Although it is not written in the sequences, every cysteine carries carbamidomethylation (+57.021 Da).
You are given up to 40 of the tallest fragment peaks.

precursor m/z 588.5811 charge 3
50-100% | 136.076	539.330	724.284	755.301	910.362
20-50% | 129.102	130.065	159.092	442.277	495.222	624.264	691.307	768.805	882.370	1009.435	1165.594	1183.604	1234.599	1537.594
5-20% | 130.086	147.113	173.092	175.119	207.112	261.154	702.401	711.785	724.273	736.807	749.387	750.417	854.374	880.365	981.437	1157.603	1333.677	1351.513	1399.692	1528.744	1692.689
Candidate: AGVNASSDWVMESM(ox)NK, carrying a sodium ion in place of a proton (+21.982 Da) at an undetermined site - 0.90
What each peak is: {"y1-H2O": 129.102, "y1-NH3": 130.086, "y1": 147.113, "imm(W)": 159.092, "y2": 261.154, "y4": 495.222, "y5": 624.264, "y6-CH4SO": 691.307, "y12 2+": 711.785, "b8": 724.284, "y13-CH4SO 2+": 736.807, "y6": 755.301, "y13 2+": 768.805, "y7": 854.374, "precursor 2+": 882.370, "b9": 910.362, "a10": 981.437, "b10": 1009.435, "y11": 1351.513, "y15": 1692.689}

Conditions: The biological material was derived from Arabidopsis thaliana. Roots labeled with 150 µM biotin for 1 h; streptavidin bead enrichment of biotinylated proteins, SDS-PAGE in-gel trypsin digest, C18 StageTip cleanup; nanoLC-MS/MS on Q Exactive HF, DDA top10 HCD. Sample details: strain: Col-0; material: root; treatment: biotin 150 µM, 1 h; extract: streptavidin pull-down of biotinylated proteins. Digestion of the proteins employed trypsin. What were the spectra measured on? Q Exactive HF. Where isotope peaks gave a fragment's charge, it was converted to its singly charged m/z.